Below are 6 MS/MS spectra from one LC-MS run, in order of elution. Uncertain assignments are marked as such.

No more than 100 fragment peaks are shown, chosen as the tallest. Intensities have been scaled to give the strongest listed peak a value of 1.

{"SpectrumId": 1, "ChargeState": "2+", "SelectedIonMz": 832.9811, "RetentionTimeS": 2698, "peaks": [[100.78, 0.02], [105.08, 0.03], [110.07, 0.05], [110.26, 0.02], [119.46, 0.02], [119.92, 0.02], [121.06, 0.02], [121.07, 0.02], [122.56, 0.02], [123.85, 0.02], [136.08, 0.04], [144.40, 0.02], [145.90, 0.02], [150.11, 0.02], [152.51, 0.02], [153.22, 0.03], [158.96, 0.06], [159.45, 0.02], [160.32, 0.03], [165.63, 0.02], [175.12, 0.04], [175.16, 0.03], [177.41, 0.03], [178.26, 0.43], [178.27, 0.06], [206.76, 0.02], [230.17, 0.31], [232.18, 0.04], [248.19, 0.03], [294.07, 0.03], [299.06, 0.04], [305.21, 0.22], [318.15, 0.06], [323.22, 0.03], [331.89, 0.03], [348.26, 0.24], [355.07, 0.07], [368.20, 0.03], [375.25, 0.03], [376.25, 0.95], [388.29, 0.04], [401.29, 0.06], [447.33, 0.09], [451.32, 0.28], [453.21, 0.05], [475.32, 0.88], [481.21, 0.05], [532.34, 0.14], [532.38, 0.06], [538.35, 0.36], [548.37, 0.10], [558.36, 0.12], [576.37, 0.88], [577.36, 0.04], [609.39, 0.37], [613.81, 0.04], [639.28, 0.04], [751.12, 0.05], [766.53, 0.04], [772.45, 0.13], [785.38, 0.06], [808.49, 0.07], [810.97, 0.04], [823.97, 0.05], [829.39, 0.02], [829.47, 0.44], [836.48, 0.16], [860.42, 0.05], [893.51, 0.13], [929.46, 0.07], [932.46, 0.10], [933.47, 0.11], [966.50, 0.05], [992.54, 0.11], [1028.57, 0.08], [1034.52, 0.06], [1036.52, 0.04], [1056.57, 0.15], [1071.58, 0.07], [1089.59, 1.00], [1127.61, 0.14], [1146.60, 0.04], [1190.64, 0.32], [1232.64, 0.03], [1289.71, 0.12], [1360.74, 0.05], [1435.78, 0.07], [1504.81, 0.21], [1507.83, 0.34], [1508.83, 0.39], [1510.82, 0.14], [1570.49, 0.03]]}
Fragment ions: y7 1089.59; b1 376.25; b2 475.32; b3 576.37; y5 829.47; y3 609.39; y2 538.35; y8 1190.64; y1 451.32; a1 348.26; tag ion 305.21; b5 836.48; b7 1056.57; b8 1127.61; y4 772.45; b6 893.51; b3-H2O 558.36; y9 1289.71; y6 992.54; a3 548.37; a2 447.33; a7 1028.57; a5 808.49; y7-H2O 1071.58; PYG internal 318.15; PYGY internal 481.21; precursor-H2O^2 823.97; Imm-Y 136.08; PYGYAS internal 639.28
Peptide: [TMTpro]-AVTPYGYASK[TMTpro]
Reliability: 0.99
From protein: Myomesin-1 (Myom1, Q62234); Taxon: Mus musculus

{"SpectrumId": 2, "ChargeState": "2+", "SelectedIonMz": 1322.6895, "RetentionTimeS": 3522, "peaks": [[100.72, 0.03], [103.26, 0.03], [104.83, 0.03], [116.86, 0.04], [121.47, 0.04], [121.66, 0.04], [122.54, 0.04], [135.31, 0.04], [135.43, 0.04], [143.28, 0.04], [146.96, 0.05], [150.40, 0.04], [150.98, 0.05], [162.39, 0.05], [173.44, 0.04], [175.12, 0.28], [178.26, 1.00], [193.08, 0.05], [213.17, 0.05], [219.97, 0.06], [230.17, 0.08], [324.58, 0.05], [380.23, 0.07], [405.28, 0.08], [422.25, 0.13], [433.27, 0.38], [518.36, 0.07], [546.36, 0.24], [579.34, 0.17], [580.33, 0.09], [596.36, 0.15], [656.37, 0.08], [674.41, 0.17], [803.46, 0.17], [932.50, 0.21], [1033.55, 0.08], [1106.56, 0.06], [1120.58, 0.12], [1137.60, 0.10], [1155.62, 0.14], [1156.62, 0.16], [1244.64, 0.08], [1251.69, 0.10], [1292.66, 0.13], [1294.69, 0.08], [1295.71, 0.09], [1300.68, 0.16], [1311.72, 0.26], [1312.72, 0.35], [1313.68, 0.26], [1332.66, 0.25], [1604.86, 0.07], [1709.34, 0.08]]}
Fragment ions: b1 433.27; y12 iso1 1312.72; y1 175.12; y12 1311.72; precursor-NH3^2 1313.68; b9 1332.66; b2 546.36; b5 932.50; y5-NH3 579.34; b4 803.46; b3 674.41; y5 596.36; PPAR internal 422.25; b7 1120.58; y12^2 656.37; a1 405.28; y12-NH3 1294.69; b6 1033.55; a2 518.36
Peptide: [TMTpro]-QLQEETSPDGIMTEALPPARR isolated at M+1
Reliability: 0.99
From protein: NADH dehydrogenase [ubiquinone] 1 beta subcomplex subunit 9 (Ndufb9, Q9CQJ8); Taxon: Mus musculus

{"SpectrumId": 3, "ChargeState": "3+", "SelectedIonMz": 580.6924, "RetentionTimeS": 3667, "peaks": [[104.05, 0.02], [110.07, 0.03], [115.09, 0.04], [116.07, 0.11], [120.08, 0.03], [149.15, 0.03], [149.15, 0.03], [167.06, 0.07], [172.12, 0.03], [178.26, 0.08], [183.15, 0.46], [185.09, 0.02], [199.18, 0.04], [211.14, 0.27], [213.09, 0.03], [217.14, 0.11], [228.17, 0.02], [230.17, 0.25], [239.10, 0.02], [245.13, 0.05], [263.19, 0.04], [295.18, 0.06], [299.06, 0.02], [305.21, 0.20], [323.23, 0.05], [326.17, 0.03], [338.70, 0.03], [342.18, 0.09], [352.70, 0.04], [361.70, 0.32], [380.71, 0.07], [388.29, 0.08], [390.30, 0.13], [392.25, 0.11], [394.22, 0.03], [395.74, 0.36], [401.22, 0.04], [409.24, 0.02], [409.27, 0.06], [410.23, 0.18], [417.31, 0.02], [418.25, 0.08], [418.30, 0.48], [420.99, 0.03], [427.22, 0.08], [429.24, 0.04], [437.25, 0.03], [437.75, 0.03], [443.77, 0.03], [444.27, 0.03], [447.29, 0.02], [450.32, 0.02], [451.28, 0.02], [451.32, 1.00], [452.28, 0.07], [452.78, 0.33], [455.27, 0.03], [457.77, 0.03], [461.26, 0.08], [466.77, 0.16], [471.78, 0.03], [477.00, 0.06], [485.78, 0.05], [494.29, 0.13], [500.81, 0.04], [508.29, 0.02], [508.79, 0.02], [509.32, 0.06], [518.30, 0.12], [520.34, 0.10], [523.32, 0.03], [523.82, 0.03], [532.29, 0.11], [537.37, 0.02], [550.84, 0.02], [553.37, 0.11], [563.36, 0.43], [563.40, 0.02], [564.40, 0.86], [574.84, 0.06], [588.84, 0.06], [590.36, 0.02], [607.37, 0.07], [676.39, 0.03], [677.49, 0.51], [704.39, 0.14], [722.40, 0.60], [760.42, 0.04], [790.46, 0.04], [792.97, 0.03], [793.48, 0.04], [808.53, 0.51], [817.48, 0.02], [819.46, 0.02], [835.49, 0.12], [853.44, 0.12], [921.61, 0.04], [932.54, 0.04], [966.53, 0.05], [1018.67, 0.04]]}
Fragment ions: y1 451.32; y2 564.40; b4 722.40; y3 677.49; y4 808.53; PI-CO internal 183.15; b4^2 361.70; PI internal 211.14; tag ion 305.21; b5^2 410.23; b6^2 466.77; b4-H2O 704.39; b7^2 532.29; IM-CO internal 217.14; b2 520.34; PIM internal 342.18; b3 607.37; b3-H2O^2 295.18; b8^2 588.84; IM internal 245.13; y6 1018.67; b5-H2O^2 401.22; b6 932.54; y5 921.61; b4-H2O^2 352.70; DPI internal 326.17; PIML internal 455.27; b6-H2O^2 457.77; DP internal 213.09; DP-CO internal 185.09; b5 819.46; Imm-M 104.05
Peptide: SK[TMTpro]SDPIMLLK[TMTpro]
Reliability: 0.98
From protein: Pyruvate dehydrogenase E1 component subunit alpha, somatic form, mitochondrial (Pdha1, P35486); Taxon: Mus musculus

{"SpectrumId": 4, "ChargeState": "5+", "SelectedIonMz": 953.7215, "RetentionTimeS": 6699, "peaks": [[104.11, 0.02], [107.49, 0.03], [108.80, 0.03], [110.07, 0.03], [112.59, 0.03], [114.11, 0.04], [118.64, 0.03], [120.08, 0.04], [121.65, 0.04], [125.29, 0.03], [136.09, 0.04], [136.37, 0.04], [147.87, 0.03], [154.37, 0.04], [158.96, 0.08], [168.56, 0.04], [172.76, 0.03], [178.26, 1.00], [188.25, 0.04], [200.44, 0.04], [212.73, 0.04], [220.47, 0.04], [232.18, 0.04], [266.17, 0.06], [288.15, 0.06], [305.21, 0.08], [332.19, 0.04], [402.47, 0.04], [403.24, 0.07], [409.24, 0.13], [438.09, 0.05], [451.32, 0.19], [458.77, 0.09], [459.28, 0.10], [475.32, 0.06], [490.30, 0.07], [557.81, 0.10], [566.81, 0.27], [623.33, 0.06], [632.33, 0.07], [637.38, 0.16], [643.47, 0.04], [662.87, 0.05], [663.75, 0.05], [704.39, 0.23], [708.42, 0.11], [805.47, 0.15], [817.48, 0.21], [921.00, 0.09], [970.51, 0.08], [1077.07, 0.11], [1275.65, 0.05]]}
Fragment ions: b4 704.39; b5 817.48; y1 451.32; y3 637.38; y5 805.47; y4 708.42; tag ion 305.21; y5^2 403.24; b2 490.30; AFL internal 332.19; Imm-F 120.08
Peptide: [TMTpro]-GQVDLVDTMAFLVIPNSTRDDSGK[TMTpro]YSLTLVNPAGEK[TMTpro] isolated at M+1
Reliability: 0.40
Could also be: [TMTpro]-GQVDLVDTMAFLVIPNSTRDDSGK[TMTpro]YSLTLVN[Deamidated]PAGEK[TMTpro] [0.15]; [TMTpro]-GQVDLVDTMAFLVIPN[Deamidated]STRDDSGK[TMTpro]YSLTLVNPAGEK[TMTpro] [0.05]; anything else [0.40]
A deamidated peptide is hard to tell from a heavier isotope of the unmodified one.

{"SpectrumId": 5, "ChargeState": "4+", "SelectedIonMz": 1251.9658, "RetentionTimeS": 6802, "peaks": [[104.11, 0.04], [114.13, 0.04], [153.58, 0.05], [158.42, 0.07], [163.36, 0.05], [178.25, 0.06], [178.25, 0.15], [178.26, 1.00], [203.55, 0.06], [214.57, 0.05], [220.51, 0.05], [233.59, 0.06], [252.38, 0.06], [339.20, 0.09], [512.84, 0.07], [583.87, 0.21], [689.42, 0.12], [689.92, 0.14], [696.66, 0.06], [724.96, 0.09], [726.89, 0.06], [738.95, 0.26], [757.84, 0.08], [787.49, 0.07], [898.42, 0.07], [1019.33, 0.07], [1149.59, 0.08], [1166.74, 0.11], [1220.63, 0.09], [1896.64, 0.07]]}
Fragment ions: b10^2 738.95; b6^2 583.87; b9^2 iso1 689.92; b9^2 689.42; b6 1166.74; PLQ internal 339.20; y11 1220.63; y10 1149.59; b11^2 787.49; b4^2 512.84
Peptide: [TMTpro]-VK[TMTpro]TSAAPGGVPLQPQDLEFTK[TMTpro]LPN[Deamidated]GLVIASLENYAPLSR
Reliability: 0.35
Could also be: [TMTpro]-VK[TMTpro]TSAAPGGVPLQPQDLEFTK[TMTpro]LPNGLVIASLENYAPLSR isolated at M+1 [0.20]; anything else [0.45]
A deamidated peptide is hard to tell from a heavier isotope of the unmodified one.

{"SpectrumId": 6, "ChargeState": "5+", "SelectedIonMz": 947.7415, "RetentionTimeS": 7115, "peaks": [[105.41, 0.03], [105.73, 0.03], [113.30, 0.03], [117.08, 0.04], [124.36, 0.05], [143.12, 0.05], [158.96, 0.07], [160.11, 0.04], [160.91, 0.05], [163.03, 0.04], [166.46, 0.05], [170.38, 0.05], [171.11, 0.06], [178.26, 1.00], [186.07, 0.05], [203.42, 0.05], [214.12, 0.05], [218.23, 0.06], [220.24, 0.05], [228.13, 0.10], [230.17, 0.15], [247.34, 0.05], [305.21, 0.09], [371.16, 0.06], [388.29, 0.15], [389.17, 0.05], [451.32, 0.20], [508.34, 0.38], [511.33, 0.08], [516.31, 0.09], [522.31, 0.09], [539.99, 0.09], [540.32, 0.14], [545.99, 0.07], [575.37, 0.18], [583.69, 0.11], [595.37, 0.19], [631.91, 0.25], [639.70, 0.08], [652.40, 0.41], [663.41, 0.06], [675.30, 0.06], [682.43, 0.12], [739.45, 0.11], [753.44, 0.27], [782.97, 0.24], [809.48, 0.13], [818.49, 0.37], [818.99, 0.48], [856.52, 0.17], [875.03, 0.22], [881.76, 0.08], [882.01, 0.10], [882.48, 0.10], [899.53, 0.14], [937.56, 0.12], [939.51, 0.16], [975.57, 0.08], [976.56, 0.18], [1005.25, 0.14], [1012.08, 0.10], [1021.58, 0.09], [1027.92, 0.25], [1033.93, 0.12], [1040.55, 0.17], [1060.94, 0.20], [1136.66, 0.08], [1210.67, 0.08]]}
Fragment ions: b10^2 iso1 818.99; y4 652.40; y2 508.34; b10^2 818.49; y5 753.44; b6^2 631.91; b9^2 782.97; b11^2 875.03; y1 451.32; y3 595.37; b5^2 575.37; b16^3 856.52; y8 1040.55; y7 939.51; b17^3 899.53; b10-H2O^2 809.48; b7^2 682.43; b8^2 739.45; NI internal 228.13; y6 882.48; tag ion 305.21; b19^3 975.57; y10 1210.67; b4^2 511.33; VA internal 171.11; NV internal 214.12; DSSV internal 389.17; VA-CO internal 143.12
Peptide: [TMTpro]-K[TMTpro]GNIQLTNSAISDALK[TMTpro]EIDSSVLNVAVTGETGSGK[TMTpro] isolated at M+1
Reliability: 0.95
Could also be: [TMTpro]-K[TMTpro]GNIQLTNSAISDALK[TMTpro]EIDSSVLN[Deamidated]VAVTGETGSGK[TMTpro] [0.05]
A deamidated peptide is hard to tell from a heavier isotope of the unmodified one.
From protein: Interferon-inducible GTPase 1 (Iigp1, Q9QZ85); Taxon: Mus musculus

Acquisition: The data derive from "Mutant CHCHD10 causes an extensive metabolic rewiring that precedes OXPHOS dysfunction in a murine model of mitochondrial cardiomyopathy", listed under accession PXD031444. Biological source: Mus musculus. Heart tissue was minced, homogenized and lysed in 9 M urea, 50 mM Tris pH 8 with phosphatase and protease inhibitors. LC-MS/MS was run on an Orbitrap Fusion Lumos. Experimental condition: material: heart. Digest: trypsin. MS/MS on Orbitrap Fusion Lumos, fragmentation by HCD.